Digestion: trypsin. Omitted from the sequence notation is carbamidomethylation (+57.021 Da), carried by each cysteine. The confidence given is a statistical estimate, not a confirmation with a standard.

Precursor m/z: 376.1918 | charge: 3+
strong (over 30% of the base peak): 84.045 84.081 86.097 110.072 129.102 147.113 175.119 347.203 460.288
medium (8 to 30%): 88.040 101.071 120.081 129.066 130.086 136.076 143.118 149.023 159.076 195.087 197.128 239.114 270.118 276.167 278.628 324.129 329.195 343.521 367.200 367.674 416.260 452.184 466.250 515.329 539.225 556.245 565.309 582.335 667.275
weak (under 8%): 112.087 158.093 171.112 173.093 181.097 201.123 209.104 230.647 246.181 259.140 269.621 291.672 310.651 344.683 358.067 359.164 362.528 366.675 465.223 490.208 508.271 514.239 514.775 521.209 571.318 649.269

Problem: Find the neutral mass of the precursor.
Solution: 1125.554 Da, obtained as 3 × (m/z − 1.00728).

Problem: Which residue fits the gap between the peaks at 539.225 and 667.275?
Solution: The match is glutamine (Q): gap 128.050, residue mass 128.059.

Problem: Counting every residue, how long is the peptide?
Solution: A total of 10 residues.

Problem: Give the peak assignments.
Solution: 175.119 -> y1 +R; 276.167 -> y2 +T; 347.203 -> y3 +A; 460.288 -> y4 +I; 230.647 -> y4++; 324.129 -> b3 +DAH; 452.184 -> b4 +Q; 539.225 -> b5 +S; 667.275 -> b6 +Q; 158.093 -> y1-NH3; 259.140 -> y2-NH3; 329.195 -> y3-H2O; 571.318 -> y5-NH3; 521.209 -> b5-H2O; 649.269 -> b6-H2O; 88.040 -> a1; 159.076 -> a2; 173.093 -> int(AT); 209.104 -> int(AH); 84.045 -> Imm-Q-NH3; 86.097 -> Imm-L/I; 101.071 -> Imm-Q; 110.072 -> Imm-H; 112.087 -> Imm-R-NH3

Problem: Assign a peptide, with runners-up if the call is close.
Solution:
- DAHQSQIATR (prob. 99%)

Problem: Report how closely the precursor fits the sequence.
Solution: That is an error of +0.8 ppm, since the calculated m/z is 376.1915.

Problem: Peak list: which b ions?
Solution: b3, b4, b5 and b6.

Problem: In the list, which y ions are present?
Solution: y1, y2, y3 and y4.

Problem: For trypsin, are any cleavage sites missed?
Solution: Missed cleavages: none.